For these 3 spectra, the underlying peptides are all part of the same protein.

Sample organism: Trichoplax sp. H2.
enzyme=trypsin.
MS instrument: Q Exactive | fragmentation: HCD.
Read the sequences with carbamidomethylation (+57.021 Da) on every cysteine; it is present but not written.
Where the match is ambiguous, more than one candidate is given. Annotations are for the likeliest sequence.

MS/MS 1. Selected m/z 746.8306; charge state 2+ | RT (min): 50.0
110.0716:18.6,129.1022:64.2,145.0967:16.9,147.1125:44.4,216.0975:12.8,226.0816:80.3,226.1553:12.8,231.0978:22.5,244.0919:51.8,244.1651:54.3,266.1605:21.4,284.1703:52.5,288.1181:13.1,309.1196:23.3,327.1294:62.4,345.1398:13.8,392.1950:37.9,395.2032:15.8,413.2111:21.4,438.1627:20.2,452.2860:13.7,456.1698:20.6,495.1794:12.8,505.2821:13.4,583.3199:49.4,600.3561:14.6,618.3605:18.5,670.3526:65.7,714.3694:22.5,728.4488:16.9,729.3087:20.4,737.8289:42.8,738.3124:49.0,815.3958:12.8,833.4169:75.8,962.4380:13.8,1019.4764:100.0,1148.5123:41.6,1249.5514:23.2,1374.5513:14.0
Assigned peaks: 110.0716 (Imm-H) | 129.1022 (y1-H2O) | 147.1125 (y1) | 216.0975 (a2) | 226.0816 (b2-H2O) | 231.0978 (int(TE)) | 244.0919 (b2) | 266.1605 (y2-H2O) | 284.1703 (y2) | 288.1181 (int(TEG)) | 327.1294 (b3-H2O) | 345.1398 (b3) | 395.2032 (y3-H2O) | 413.2111 (y3) | 456.1698 (b4-H2O) | 583.3199 (y5) | 670.3526 (y6) | 737.8289 (parent-H2O 2+) | 738.3124 (parent-NH3 2+) | 815.3958 (y7-H2O) | 833.4169 (y7) | 1019.4764 (y9) | 1148.5123 (y10) | 1249.5514 (y11)
Shortlist: {"ENTEGEYSGIEHK": "99%"}

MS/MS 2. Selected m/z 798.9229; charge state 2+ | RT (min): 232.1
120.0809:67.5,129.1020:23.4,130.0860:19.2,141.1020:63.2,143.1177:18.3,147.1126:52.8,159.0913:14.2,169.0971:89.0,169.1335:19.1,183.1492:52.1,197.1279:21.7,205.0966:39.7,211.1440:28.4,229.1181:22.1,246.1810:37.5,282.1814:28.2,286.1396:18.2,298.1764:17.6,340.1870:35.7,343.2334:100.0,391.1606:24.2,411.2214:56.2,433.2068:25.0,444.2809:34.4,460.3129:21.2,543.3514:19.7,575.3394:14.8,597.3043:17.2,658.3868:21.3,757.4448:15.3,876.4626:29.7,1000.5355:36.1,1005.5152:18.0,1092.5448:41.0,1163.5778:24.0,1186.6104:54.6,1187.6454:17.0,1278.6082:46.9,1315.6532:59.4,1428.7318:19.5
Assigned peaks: 129.1020 (y1-H2O) | 130.0860 (y1-NH3) | 141.1020 (a2) | 147.1126 (y1) | 159.0913 (Imm-W) | 169.0971 (b2) | 169.1335 (int(PV-CO)) | 183.1492 (int(PI-CO)) | 197.1279 (int(PV)) | 211.1440 (int(PI)) | 246.1810 (y2) | 282.1814 (b3) | 298.1764 (int(VTP)) | 340.1870 (int(PIE)) | 343.2334 (y3) | 411.2214 (b4) | 444.2809 (y4) | 543.3514 (y5) | 597.3043 (b5) | 757.4448 (y7) | 1000.5355 (y9) | 1186.6104 (y10) | 1315.6532 (y11) | 1428.7318 (y12)
Shortlist: {"APIEWDQVDVTPVK": "90%"}
Probably mixed in: FGIDASESDVDTIVK/2 at m/z 798.39, with 205.0966 (b2) | 433.2068 (b4) | 460.3129 (y4) | 575.3394 (y5) | 876.4626 (y8) | 1005.5152 (y9) | 1092.5448 (y10) | 1163.5778 (y11) | 1278.6082 (y12)

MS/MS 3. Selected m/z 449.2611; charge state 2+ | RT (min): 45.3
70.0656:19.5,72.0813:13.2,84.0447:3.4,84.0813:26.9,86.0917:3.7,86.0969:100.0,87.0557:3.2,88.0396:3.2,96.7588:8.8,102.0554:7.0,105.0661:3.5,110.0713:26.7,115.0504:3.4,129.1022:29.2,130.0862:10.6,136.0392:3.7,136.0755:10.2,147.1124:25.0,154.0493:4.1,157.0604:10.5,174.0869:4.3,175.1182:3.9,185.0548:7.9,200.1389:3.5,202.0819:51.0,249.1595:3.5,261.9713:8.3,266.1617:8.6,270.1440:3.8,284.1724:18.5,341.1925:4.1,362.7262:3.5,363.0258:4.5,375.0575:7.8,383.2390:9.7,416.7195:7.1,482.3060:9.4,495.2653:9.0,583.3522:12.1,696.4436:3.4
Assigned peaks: 72.0813 (Imm-V) | 84.0813 (Imm-K-NH3) | 86.0969 (Imm-L/I) | 87.0557 (Imm-N) | 110.0713 (Imm-H) | 129.1022 (y1-H2O) | 130.0862 (y1-NH3) | 147.1124 (y1) | 174.0869 (a2) | 185.0548 (b2-NH3) | 202.0819 (b2) | 266.1617 (y2-H2O) | 284.1724 (y2) | 383.2390 (y3) | 482.3060 (y4) | 583.3522 (y5) | 696.4436 (y6)
Shortlist: {"SNLTVVHK": "99%"}

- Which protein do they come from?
  Isocitrate dehydrogenase [NAD] subunit, mitochondrial (TRIADDRAFT_54615, B3RSJ1, Trichoplax adhaerens).

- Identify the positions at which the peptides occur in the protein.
  APIEWDQVDVTPVK (76-89), ENTEGEYSGIEHK (164-176), SNLTVVHK (210-217).

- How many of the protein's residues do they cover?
  The sequence coverage is 35 of 383 residues, equal to 9%.